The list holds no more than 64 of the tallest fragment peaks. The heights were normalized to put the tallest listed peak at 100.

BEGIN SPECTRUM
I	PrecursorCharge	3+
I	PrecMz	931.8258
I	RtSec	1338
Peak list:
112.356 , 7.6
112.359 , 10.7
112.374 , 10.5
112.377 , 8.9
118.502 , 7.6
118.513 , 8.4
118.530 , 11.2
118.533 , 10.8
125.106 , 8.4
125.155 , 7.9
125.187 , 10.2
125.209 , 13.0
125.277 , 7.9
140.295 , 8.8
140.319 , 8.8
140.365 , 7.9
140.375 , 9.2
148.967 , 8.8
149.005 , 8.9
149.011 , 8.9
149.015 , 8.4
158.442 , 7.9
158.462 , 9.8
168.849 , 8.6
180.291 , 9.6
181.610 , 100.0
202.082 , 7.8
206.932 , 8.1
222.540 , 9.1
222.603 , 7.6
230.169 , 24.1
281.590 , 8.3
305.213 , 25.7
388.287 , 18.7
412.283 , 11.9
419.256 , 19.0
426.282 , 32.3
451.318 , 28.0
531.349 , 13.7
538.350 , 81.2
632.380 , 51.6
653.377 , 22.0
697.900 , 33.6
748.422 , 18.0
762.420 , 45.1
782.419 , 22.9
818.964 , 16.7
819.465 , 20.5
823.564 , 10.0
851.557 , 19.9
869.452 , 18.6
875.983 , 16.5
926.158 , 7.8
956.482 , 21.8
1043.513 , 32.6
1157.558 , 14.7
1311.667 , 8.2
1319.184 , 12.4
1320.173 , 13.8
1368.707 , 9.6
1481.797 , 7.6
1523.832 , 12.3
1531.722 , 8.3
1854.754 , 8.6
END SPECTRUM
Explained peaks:
- 451.318: y1
- 538.350: y2
- 653.377: y3
- 782.419: y4
- 869.452: y5
- 956.482: y6
- 1043.513: y7
- 1157.558: y8
- 419.256: b1
- 851.557: b2
- 426.282: b2^2+
- 531.349: b4^2+
- 632.380: b6^2+
- 697.900: b7^2+
- 1523.832: b8
- 762.420: b8^2+
- 818.964: b9^2+
- 875.983: b10^2+
- 823.564: a2
- 926.158: parent-NH3^3+
- 202.082: int NS
- 305.213: cleaved tag
- 819.465: b9^2+ M+1
First choice: (tmtpro)-NK(tmtpro)PLSDMELNSSSEDSK(tmtpro) (prob. 99%)
Modifications: a TMTpro tag on the N-terminus, a TMTpro tag on K2 and a TMTpro tag on K17
Intensity explained: 53%
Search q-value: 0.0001
Source protein: Zinc finger protein 609 (ZNF609, O15014)
Taxon: Homo sapiens
Order not fixed by the main ion series: P3-L4, S5-D6

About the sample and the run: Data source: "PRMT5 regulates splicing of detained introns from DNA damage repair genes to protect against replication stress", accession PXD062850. The material is from Homo sapiens. Sample details: material: Merkel cell carcinoma cells. enzyme=trypsin. Instrument: Orbitrap Eclipse, HCD.